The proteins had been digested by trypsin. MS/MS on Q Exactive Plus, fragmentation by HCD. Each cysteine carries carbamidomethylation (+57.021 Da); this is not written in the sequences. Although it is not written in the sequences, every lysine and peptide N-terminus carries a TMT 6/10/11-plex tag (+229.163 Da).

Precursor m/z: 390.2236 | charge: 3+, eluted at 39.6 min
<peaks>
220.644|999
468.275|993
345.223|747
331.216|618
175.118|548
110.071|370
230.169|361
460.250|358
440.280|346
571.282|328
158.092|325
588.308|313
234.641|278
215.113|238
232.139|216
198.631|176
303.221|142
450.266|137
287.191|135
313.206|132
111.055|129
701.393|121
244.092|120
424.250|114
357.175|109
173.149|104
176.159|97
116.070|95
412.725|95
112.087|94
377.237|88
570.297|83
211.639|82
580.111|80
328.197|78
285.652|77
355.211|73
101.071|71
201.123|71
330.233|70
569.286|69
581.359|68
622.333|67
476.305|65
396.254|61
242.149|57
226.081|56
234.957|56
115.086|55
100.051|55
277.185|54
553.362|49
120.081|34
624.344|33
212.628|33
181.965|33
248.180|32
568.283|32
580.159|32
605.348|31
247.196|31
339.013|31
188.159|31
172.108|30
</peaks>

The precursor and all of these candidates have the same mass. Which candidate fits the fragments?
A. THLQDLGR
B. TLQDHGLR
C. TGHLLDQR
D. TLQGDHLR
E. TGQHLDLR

(A)

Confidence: 99%
Marked peaks: imm Q = 101.07; imm H = 110.07; imm R-NH3 = 112.09; y1-NH3 = 158.09; y1 = 175.12; y2-NH3 = 215.11; intact tag = 230.17; y2 = 232.14; b2++ = 234.64; int(LQ) = 242.15; int(QD) = 244.09; y5-H2O++ = 285.65; a1 = 303.22; y3-NH3 = 328.20; b1 = 331.22; y3 = 345.22; b4++ = 355.21; int(LQD) = 357.18; b5++ = 412.73; a2 = 440.28; b2-H2O = 450.27; y4 = 460.25; b2 = 468.28; a3 = 553.36; y5-H2O = 570.30; y5-NH3 = 571.28; b3 = 581.36; y5 = 588.31; y6 = 701.39